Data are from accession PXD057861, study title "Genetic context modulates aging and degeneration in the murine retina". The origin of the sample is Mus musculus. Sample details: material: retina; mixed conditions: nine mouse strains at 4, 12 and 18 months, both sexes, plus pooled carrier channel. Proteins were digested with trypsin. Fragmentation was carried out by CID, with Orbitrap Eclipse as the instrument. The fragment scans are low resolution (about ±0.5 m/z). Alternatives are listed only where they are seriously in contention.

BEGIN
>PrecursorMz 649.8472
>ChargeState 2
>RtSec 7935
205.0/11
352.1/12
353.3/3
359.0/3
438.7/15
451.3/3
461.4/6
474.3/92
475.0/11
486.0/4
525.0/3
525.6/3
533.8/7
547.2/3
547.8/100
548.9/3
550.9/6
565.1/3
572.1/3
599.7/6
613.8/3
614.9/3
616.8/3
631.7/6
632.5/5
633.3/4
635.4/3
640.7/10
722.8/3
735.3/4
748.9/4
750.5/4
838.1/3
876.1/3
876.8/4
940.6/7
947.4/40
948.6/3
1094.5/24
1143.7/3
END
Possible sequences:
1. [+304.2071]-GVWTQAFW | near certain
PTMs: a TMTpro tag on the N-terminus
Cleavages seen: 3 of 7
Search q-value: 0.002
Peptide ends: one end was not made by the enzyme
Order taken from the database: G1-V2, W3-A6
What each peak is: 947.4: b6, 1094.5: b7, 352.1: y2, 205.0: y1, 640.7: precursor-H2O^2+, 461.4: b2, 948.6: b6 iso1, 353.3: y2 iso1